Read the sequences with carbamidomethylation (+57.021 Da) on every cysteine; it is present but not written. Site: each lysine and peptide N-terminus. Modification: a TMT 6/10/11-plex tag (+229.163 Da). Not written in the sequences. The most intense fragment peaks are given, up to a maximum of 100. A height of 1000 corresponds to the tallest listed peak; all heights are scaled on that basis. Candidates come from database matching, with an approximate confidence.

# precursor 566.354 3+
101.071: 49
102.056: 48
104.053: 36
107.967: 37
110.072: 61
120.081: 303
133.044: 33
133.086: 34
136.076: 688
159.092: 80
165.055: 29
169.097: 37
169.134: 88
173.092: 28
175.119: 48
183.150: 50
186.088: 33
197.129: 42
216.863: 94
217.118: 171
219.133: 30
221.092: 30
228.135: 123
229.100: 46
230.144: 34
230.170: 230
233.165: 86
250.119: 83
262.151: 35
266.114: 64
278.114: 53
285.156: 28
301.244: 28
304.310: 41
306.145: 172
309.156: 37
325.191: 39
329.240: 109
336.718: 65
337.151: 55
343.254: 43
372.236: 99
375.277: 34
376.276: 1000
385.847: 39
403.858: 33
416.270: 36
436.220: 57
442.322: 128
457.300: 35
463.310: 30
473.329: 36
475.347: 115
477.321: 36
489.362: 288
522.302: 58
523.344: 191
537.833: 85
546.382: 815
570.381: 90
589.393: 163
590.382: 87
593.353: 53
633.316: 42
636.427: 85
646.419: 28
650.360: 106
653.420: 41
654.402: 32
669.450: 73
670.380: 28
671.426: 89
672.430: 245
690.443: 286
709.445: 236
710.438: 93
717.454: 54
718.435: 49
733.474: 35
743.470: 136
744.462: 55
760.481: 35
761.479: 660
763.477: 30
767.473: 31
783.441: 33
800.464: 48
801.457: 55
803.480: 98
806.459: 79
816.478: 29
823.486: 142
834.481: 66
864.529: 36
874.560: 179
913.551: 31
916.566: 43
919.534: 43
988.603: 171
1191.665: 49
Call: VLFTALNYGLK
Match confidence: high
Modified residues: only the fixed ones
Formula: C76[13C]8H135N15[15N]2O19
Calculated mass: 1696.0329 Da
Intensity explained: 60%
Cleavages seen: 10 of 10
From protein: Sphingomyelin phosphodiesterase (Smpd1, Q5XIA6)
Organism: Rattus norvegicus
Precursor neutral mass: 1696.040 Da
Stretches of unproven order: none
Marked peaks:
376.276 y1
489.362 y2
546.382 y3
709.445 y4
823.486 y5
329.240 b1
442.322 b2
589.393 b3
690.443 b4
761.479 b5
874.560 b6
988.603 b7
806.459 y5-17
672.430 b4-18
743.470 b5-18
1191.665 b9-17
301.244 a1
173.092 int. TA
221.092 int. YG
228.135 int. LN
250.119 int. NY-28
278.114 int. NY
120.081 imm. F
136.076 imm. Y
230.170 tag ion
Likely co-fragmented peptide: LNITYPMLFK, 3+, precursor 566.68. Ions: b2 457.300, y2 523.344, b3 570.381, y3 636.427, b4 671.426, y4 767.473

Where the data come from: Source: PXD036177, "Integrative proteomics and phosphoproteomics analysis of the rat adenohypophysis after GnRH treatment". The sample under study is from Rattus norvegicus. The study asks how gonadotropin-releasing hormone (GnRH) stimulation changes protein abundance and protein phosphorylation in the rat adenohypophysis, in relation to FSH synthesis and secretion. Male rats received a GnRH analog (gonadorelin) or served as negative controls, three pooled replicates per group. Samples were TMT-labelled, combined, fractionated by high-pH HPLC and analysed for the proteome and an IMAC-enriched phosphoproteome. Sample conditions: material: adenohypophysis; multiplexed conditions: negative control and GnRH (gonadorelin) treated. The proteins underwent trypsin digestion. Setup: Q Exactive HF, HCD.